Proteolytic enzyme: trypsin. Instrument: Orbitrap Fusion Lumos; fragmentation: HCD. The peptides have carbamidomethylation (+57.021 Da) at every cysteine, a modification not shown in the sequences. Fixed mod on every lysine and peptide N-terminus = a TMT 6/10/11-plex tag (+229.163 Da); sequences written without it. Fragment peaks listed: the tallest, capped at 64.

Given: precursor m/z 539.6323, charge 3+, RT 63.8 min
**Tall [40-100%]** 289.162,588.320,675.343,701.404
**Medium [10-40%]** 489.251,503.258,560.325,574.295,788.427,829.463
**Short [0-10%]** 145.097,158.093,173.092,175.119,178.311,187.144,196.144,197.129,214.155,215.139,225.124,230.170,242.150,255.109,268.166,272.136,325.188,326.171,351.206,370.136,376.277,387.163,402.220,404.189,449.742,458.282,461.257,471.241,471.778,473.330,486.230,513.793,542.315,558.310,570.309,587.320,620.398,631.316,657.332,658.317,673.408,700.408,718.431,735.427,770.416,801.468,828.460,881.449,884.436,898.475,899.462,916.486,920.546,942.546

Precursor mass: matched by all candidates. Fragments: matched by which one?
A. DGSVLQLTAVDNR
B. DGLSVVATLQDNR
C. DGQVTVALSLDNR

Candidate A: DGSVLQLTAVDNR.

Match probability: 99%
Marked peaks:
145.097  internal TA-CO
158.093  y1-NH3
173.092  internal TA
175.119  y1
187.144  internal LT-CO
197.129  internal LT-H2O
214.155  internal LQ-CO
215.139  internal LT
230.170  cleaved tag
242.150  internal LQ
272.136  y2-NH3
289.162  y2
387.163  y3-NH3
402.220  b2
404.189  y3
449.742  y8-H2O++
461.257  a3
471.241  b3-H2O
486.230  y4-NH3
489.251  b3
503.258  y4
560.325  a4
570.309  b4-H2O
574.295  y5
588.320  b4
657.332  y6-H2O
658.317  y6-NH3
673.408  a5
675.343  y6
701.404  b5
770.416  y7-H2O
788.427  y7
801.468  a6
829.463  b6
898.475  y8-H2O
899.462  y8-NH3
916.486  y8
942.546  b7